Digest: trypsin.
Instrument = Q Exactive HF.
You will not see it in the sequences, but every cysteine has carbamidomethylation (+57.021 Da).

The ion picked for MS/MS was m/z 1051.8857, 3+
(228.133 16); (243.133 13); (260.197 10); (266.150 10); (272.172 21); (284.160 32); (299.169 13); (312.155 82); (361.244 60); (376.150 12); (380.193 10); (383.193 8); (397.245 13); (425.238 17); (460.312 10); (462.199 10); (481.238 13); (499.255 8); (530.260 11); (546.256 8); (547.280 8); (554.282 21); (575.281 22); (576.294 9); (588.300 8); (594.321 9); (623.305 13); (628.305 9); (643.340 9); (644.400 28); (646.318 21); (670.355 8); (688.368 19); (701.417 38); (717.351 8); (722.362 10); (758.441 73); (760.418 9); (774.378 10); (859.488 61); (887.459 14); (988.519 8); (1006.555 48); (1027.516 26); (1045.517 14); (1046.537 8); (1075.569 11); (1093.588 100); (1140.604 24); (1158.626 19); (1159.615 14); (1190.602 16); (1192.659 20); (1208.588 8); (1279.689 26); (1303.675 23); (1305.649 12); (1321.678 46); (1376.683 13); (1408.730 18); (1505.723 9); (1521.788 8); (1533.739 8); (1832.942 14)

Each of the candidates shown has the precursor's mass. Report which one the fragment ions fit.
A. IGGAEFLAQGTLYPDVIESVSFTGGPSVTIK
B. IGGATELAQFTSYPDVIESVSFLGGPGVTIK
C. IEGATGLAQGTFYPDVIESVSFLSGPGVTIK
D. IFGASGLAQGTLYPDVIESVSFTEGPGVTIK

A. How many b and y ions match? 22 for A, 7 for B, 5 for C and 6 for D.

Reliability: 99%
Peak annotations: 228.13 = b3; 243.13 = internal IE; 260.20 = y2; 266.15 = internal PSV-18; 284.16 = internal PSV; 299.17 = b4; 312.16 = internal PDV; 361.24 = y3; 376.15 = internal YPD; 425.24 = internal PDVI; 460.31 = y4; 554.28 = internal PDVIE; 575.28 = b6; 644.40 = y6; 670.36 = b7-18; 688.37 = b7; 701.42 = y7; 758.44 = y8; 859.49 = y9; 887.46 = b9; 1006.56 = y10; 1027.52 = b11-18; 1045.52 = b11; 1046.54 = y20-17^2; 1075.57 = y11-18; 1093.59 = y11; 1140.60 = b12-18; 1158.63 = b12; 1192.66 = y12; 1279.69 = y13; 1303.68 = b13-18; 1321.68 = b13; 1408.73 = y14; 1533.74 = b15; 1832.94 = y18